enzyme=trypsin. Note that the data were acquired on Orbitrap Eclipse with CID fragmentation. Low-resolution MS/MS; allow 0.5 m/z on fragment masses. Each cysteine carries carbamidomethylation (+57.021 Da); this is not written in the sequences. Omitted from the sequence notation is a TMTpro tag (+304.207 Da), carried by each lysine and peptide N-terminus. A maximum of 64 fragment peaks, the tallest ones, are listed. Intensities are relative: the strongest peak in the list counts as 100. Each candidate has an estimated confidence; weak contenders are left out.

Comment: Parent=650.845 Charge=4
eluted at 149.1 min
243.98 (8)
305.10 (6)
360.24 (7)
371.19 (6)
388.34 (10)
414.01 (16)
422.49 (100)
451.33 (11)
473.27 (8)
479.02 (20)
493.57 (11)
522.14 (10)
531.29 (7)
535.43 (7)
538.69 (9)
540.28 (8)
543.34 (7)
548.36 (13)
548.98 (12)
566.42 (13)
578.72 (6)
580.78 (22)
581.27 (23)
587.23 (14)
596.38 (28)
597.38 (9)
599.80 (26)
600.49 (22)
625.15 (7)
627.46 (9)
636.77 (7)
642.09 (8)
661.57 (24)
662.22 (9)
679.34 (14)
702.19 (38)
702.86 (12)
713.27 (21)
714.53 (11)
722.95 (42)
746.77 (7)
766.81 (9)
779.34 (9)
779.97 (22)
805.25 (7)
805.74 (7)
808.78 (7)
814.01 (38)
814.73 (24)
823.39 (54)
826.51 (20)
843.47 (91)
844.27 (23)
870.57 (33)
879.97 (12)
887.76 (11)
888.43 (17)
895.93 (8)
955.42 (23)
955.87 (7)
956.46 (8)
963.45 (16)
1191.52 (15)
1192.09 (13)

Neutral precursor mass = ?
From (m/z − 1.00728) × 4 we get 2599.351 Da.

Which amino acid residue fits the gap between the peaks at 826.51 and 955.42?
It works out to 128.91, which fits glutamate (E) (residue mass 129.04).

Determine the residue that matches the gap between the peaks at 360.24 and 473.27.
Delta = 113.03; match: leucine or isoleucine (L/I) (residue mass 113.08).

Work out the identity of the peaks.
360.24 (y3), 473.27 (y4), 843.47 (y7), 422.49 (y7++), 479.02 (y8++), 578.72 (y10++), 702.19 (y12++), 766.81 (y13++), 888.43 (y15++), 713.27 (b4), 826.51 (b5), 955.42 (b6), 535.43 (b7++), 722.95 (b10++), 779.34 (b11++), 814.01 (b12-H2O++), 870.57 (b13-H2O++), 823.39 (y14++ or b12++), 844.27 (y7 M+1)

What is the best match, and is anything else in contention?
{"GMYGIENEVFLSLPCILNAR": 0.99}

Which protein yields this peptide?
L-lactate dehydrogenase B chain (Ldhb, P16125), residues 280 to 299.